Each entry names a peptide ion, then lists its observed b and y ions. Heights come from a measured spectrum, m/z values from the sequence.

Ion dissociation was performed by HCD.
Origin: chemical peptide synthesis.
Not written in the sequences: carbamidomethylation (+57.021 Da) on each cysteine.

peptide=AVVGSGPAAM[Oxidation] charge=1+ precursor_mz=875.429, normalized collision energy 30
166.053 50 y1+
171.113 50 b2+
237.090 270 y2+
270.181 20 b3+
308.127 40 y3+
327.203 30 b4+
405.180 999 y4+
414.235 20 b5+
462.202 569 y5+
471.256 70 b6+
549.234 120 y6+
568.309 20 b7+
606.255 280 y7+
639.346 120 b8+
705.324 210 y8+
710.383 120 b9+

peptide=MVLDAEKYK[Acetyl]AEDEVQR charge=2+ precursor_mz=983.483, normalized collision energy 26
175.119 80 y1+
231.116 160 b2+
402.246 110 y3+
531.289 160 y4+
646.315 180 y5+
654.333 170 y10++
754.373 160 y12++
775.358 120 y6+
811.886 160 y13++
846.395 579 y7+
868.429 769 y14++
950.465 340 b8+
1016.501 519 y8+
1120.571 310 b9+
1179.564 999 y9+
1307.659 569 y10+
1435.677 190 b12+
1436.702 370 y11+
1622.766 120 y13+

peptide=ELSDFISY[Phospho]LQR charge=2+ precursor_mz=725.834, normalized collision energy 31
175.119 80 y1+
243.134 100 b2+
303.178 70 y2+
330.166 20 b3+
416.262 80 y3+
430.207 20 y6++
445.193 50 b4+
503.742 10 y7++
592.261 60 b5+
659.291 130 y4+
746.323 999 y5+
859.407 589 y6+
1006.476 250 y7+
1121.503 150 y8+
1208.535 340 y9+

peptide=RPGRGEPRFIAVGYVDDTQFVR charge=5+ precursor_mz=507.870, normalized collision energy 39
175.119 999 y1+
234.146 40 b4++
254.161 30 b2+
274.187 290 y2+
302.839 50 b8+++
311.183 30 b3+
325.685 10 y5++
327.178 160 b6++
351.862 40 b9+++
389.556 70 b10+++
413.235 260 b11+++
421.256 789 y3+
446.258 170 b12+++
453.754 30 b8++
465.265 969 b13+++
467.284 20 b4+
519.620 310 b14+++
527.289 30 b9++
549.314 460 y4+
552.642 50 b15+++
583.831 50 b10++
590.985 210 b16+++
619.349 190 b11++
629.327 130 b17+++
650.362 210 y5+
653.348 40 b6+
668.883 60 b12++
697.394 629 b13++
778.926 140 b14++
880.416 120 y7+